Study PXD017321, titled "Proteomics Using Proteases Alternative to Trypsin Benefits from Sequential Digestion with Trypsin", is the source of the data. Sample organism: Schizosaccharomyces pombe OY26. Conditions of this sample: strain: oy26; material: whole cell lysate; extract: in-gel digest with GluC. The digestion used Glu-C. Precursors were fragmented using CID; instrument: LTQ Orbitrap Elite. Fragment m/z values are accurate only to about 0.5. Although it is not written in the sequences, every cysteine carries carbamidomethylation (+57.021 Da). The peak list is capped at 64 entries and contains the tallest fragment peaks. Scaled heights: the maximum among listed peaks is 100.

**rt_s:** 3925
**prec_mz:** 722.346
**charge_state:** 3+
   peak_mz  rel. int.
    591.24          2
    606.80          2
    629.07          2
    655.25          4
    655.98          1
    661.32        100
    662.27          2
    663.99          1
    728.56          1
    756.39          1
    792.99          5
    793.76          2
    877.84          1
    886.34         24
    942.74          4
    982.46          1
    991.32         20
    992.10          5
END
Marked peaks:
- 792.99: y13(2+)
- 886.34: y14(2+)
- 591.24: y14(3+)
- 942.74: y15(2+)
- 991.32: y16(2+)
- 661.32: y16(3+)
Candidates:
1. AIPLWEEDAKQQAEHDRE [very likely, 90%]
Modifications: none; Chemical formula: C93H141N27O33; Calculated monoisotopic mass: 2164.0185 Da; Matched intensity: 87%; From protein: Eukaryotic translation initiation factor 3 subunit A (tif32, O74760); Residues: 693-710; Species: Schizosaccharomyces pombe; Neutral mass: 2164.016 Da; Stretches of unproven order: A1-I2, E6-E18